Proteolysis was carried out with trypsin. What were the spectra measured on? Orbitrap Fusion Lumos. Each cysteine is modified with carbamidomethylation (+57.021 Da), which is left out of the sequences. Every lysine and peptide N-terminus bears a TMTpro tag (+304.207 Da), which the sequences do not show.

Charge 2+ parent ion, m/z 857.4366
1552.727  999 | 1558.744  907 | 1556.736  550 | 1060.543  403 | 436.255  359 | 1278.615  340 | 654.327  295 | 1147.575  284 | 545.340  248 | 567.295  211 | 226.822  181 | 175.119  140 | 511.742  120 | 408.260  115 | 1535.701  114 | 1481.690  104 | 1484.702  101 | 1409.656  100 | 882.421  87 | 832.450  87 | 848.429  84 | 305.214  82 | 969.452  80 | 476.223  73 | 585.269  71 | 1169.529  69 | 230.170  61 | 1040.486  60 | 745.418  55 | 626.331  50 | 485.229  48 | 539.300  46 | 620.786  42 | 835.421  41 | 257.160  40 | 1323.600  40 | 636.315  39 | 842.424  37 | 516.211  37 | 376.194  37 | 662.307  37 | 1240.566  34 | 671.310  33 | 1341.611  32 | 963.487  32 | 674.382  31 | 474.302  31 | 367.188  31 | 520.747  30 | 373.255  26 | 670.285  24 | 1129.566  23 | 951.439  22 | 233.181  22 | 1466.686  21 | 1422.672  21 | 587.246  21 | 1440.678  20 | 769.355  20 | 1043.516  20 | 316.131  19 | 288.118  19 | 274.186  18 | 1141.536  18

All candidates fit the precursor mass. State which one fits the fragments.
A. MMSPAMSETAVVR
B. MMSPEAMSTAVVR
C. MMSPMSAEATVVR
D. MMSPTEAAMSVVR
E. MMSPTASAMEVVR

Answer: C, MMSPMSAEATVVR.

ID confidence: near certain, 99%
Peak labels: [(175.119, "y(1)"), (274.186, "y(2)"), (373.255, "y(3)"), (474.302, "y(4)"), (545.340, "y(5)"), (674.382, "y(6)"), (745.418, "y(7)"), (832.450, "y(8)"), (963.487, "y(9)"), (1060.543, "y(10)"), (1147.575, "y(11)"), (1278.615, "y(12)"), (436.255, "b(1)"), (567.295, "b(2)"), (654.327, "b(3)"), (882.421, "b(5)"), (969.452, "b(6)"), (1040.486, "b(7)"), (1169.529, "b(8)"), (1240.566, "b(9)"), (1341.611, "b(10)"), (1440.678, "b(11)"), (257.160, "y(2)-NH3"), (1043.516, "y(10)-NH3"), (1129.566, "y(11)-H2O"), (636.315, "b(3)-H2O"), (951.439, "b(6)-H2O"), (1323.600, "b(10)-H2O"), (1422.672, "b(11)-H2O"), (408.260, "a(1)"), (539.300, "a(2)"), (626.331, "a(3)"), (1141.536, "a(8)"), (848.429, "parent-H2O++"), (288.118, "internal SAE"), (316.131, "internal MSP"), (516.211, "internal PMSAE"), (587.246, "internal PMSAEA"), (305.214, "tag ion")]